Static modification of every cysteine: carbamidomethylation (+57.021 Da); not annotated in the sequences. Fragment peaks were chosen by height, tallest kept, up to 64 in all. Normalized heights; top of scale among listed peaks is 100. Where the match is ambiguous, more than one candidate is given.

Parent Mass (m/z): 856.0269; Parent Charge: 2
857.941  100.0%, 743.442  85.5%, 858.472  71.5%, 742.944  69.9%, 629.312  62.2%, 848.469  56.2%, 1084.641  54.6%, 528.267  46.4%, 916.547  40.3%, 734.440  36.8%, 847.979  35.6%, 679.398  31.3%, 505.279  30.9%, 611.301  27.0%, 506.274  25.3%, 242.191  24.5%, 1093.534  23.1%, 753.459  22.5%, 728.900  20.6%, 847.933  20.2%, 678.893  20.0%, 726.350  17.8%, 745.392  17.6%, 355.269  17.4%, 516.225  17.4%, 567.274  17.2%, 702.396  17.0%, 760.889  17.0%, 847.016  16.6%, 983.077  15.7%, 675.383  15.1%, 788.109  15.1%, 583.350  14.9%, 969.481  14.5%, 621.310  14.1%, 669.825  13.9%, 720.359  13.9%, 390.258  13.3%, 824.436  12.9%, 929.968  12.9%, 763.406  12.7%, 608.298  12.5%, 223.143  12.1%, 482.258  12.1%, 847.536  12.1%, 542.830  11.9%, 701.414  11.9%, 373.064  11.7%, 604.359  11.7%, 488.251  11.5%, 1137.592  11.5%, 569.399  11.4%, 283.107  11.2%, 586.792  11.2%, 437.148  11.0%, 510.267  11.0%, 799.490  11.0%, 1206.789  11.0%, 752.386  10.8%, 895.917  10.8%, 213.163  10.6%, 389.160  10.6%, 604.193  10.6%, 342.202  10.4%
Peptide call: LLKPTGTLIVAVPNFK
Est. probability: 0.90
Could also be: -
Modified residues: none
Formula: C82H139N19O20
Precursor error: -3.0 ppm
Bonds covered: 5 of 15
Measured neutral mass: 1710.039 Da
Peaks accounted for:
857.941  100.0% [n/a], 743.442  85.5% [y14(2+)+i], 858.472  71.5% [n/a], 742.944  69.9% [y14(2+)], 629.312  62.2% [n/a], 848.469  56.2% [n/a], 1084.641  54.6% [y10-NH3], 528.267  46.4% [n/a], 916.547  40.3% [n/a], 734.440  36.8% [y14-NH3(2+)], 847.979  35.6% [n/a], 679.398  31.3% [y13(2+)+i], 505.279  30.9% [y4], 611.301  27.0% [n/a], 506.274  25.3% [n/a], 242.191  24.5% [n/a], 1093.534  23.1% [n/a], 753.459  22.5% [n/a], 728.900  20.6% [n/a], 847.933  20.2% [n/a], 678.893  20.0% [y13(2+)], 726.350  17.8% [n/a], 745.392  17.6% [n/a], 355.269  17.4% [b3], 516.225  17.4% [n/a], 567.274  17.2% [n/a], 702.396  17.0% [n/a], 760.889  17.0% [n/a], 847.016  16.6% [precursor-H2O(2+)], 983.077  15.7% [n/a], 675.383  15.1% [y6], 788.109  15.1% [n/a], 583.350  14.9% [internal PTGTLI], 969.481  14.5% [n/a], 621.310  14.1% [n/a], 669.825  13.9% [n/a], 720.359  13.9% [n/a], 390.258  13.3% [n/a], 824.436  12.9% [n/a], 929.968  12.9% [n/a], 763.406  12.7% [n/a], 608.298  12.5% [n/a], 223.143  12.1% [n/a], 482.258  12.1% [n/a], 847.536  12.1% [n/a], 542.830  11.9% [y10-NH3(2+)], 701.414  11.9% [n/a], 373.064  11.7% [n/a], 604.359  11.7% [n/a], 488.251  11.5% [y4-NH3], 1137.592  11.5% [n/a], 569.399  11.4% [n/a], 283.107  11.2% [n/a], 586.792  11.2% [n/a], 437.148  11.0% [n/a], 510.267  11.0% [n/a], 799.490  11.0% [y15(2+)], 1206.789  11.0% [b12], 752.386  10.8% [n/a], 895.917  10.8% [n/a], 213.163  10.6% [n/a], 389.160  10.6% [n/a], 604.193  10.6% [n/a], 342.202  10.4% [n/a]

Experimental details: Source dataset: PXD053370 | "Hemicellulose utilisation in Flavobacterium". The biological material was derived from Flavobacterium sp. F52. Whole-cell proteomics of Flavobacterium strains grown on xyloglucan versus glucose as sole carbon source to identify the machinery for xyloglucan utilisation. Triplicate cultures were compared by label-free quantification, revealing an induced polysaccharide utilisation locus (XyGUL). Sample details: strain: DSM2064 (UW101); material: whole cells; medium: minimal A medium with xyloglucan. The digesting enzyme was trypsin. Spectra from Orbitrap Fusion.